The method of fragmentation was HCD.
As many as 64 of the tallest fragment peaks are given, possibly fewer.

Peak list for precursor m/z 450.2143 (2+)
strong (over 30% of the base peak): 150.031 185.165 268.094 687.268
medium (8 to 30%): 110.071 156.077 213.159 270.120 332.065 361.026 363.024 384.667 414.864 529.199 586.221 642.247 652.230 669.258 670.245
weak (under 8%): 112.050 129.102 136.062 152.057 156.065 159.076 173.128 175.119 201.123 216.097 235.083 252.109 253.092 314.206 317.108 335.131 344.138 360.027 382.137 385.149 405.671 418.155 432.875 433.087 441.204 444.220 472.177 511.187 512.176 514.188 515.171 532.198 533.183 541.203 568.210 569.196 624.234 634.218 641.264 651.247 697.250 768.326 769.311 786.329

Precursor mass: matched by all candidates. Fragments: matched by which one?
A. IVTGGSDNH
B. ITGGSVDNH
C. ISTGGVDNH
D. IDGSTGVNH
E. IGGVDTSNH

A, peptide IVTGGSDNH. How many b and y ions does each candidate match? 11 for A, 4 for B, 5 for C, 3 for D and 3 for E.

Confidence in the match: secure, 99%
Marked peaks:
- H immonium, 110.07
- y1, 156.08
- internal TG, 159.08
- internal VT-CO, 173.13
- a2, 185.17
- internal VT, 201.12
- b2, 213.16
- internal TGG, 216.10
- y2-H2O, 252.11
- y2-NH3, 253.09
- y2, 270.12
- b3, 314.21
- internal SDN, 317.11
- y7-H2O++, 335.13
- y7++, 344.14
- y8-H2O++, 384.67
- y3, 385.15
- prec-H2O++, 441.20
- y4, 472.18
- y5-H2O, 511.19
- y5-NH3, 512.18
- y5, 529.20
- y6-H2O, 568.21
- y6-NH3, 569.20
- y6, 586.22
- y7-H2O, 669.26
- y7-NH3, 670.25
- y7, 687.27
- y8-H2O, 768.33
- y8-NH3, 769.31
- y8, 786.33